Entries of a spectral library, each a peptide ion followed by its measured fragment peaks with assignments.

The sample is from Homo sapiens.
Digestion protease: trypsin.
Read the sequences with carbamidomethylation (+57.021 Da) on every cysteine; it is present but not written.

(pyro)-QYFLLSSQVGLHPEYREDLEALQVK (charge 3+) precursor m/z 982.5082
120.081 -> I=39 (immonium F)
129.102 -> I=7 (y1-H2O)
130.086 -> I=3 (y1-NH3)
136.076 -> I=3 (immonium Y)
147.113 -> I=7 (y1)
246.181 -> I=6 (y2)
323.208 -> I=6
357.214 -> I=3 (y3-NH3)
374.240 -> I=5 (y3)
394.176 -> I=6 (a3)
422.171 -> I=47 (b3)
507.259 -> I=13 (a4)
535.254 -> I=35 (b4)
558.365 -> I=5 (y5)
566.366 -> I=19
575.228 -> I=5
648.340 -> I=14 (b5)
709.371 -> I=5
735.368 -> I=8 (b6)
796.408 -> I=5
800.484 -> I=3 (y7)
856.487 -> I=5
974.577 -> I=3
1027.992 -> I=4
1049.535 -> I=4 (b9)
1076.541 -> I=4
1106.083 -> I=13 (y19(2+))
1141.554 -> I=4
1151.075 -> I=5
1188.615 -> I=3
1207.610 -> I=4
1256.742 -> I=7
1344.637 -> I=7
1350.684 -> I=4 (b23(2+))
1356.689 -> I=5 (b12)
1363.723 -> I=5 (y11)
1370.789 -> I=5
1371.767 -> I=10
1372.750 -> I=15
1589.819 -> I=52 (y13)
1708.861 -> I=5 (y14-H2O)
1726.872 -> I=23 (y14)
1726.884 -> I=5
1750.877 -> I=6
1879.933 -> I=3 (y16-NH3)
1896.979 -> I=38 (y16)
1924.941 -> I=10
1965.981 -> I=10
1996.048 -> I=27 (y17)
2052.990 -> I=10
2107.091 -> I=11 (y18-NH3)
2124.106 -> I=13 (y18)
2166.100 -> I=8
2212.119 -> I=12
2212.141 -> I=4
2263.145 -> I=3
2280.166 -> I=10 (y20-H2O)
2298.171 -> I=100 (y20)
2370.253 -> I=5
2394.220 -> I=5 (y21-NH3)
2411.249 -> I=47 (y21)
2524.327 -> I=7 (y22)
2572.275 -> I=5 (b22)
2944.506 -> I=20
ID confidence: high

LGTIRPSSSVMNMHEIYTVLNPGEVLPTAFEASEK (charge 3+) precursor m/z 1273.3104
284.123 -> I=3 (int(PGE))
383.193 -> I=3 (int(PGEV))
434.225 -> I=4 (y4)
541.344 -> I=3 (b5)
546.254 -> I=2 (int(PTAFE))
563.268 -> I=3 (y5)
710.336 -> I=7 (y6)
737.878 -> I=2 (y14(2+))
781.373 -> I=3 (y7)
821.590 -> I=2
869.429 -> I=2
945.472 -> I=6
979.474 -> I=52 (y9)
998.551 -> I=4 (b10)
1009.500 -> I=15 (b18(2+))
1028.513 -> I=3
1036.538 -> I=3
1050.040 -> I=11 (b19-H2O(2+))
1050.524 -> I=26 (b19-NH3(2+))
1051.502 -> I=5
1059.046 -> I=9 (b19(2+))
1059.525 -> I=11
1060.014 -> I=6
1063.484 -> I=3
1092.559 -> I=20 (y10)
1102.566 -> I=3
1129.602 -> I=2 (b11)
1158.586 -> I=5
1191.612 -> I=9 (y11)
1243.647 -> I=4 (b12)
1268.982 -> I=2
1320.661 -> I=3 (y12)
1346.675 -> I=3
1374.674 -> I=20 (b13)
1377.695 -> I=6 (y13)
1456.728 -> I=4 (y14-H2O)
1474.741 -> I=84 (y14)
1477.725 -> I=3
1483.750 -> I=9 (a14)
1511.743 -> I=32 (b14)
1588.794 -> I=25 (y15)
1612.793 -> I=11 (a15)
1640.786 -> I=97 (b15)
1701.885 -> I=7 (y16)
1702.862 -> I=12
1725.876 -> I=8 (a16)
1753.870 -> I=63 (b16)
1800.918 -> I=2 (y17)
1902.005 -> I=3 (y18)
1902.988 -> I=4
1916.934 -> I=41 (b17)
1973.980 -> I=12
1999.973 -> I=100 (b18-H2O)
2018.979 -> I=24
2073.042 -> I=5
2089.053 -> I=10
2230.135 -> I=38 (b20)
2299.161 -> I=7
2327.148 -> I=10 (b21-NH3)
2344.167 -> I=56 (b21)
2627.283 -> I=10 (b24)
2726.380 -> I=12 (b25)
2839.443 -> I=7 (b26)
3800.876 -> I=10
ID confidence: high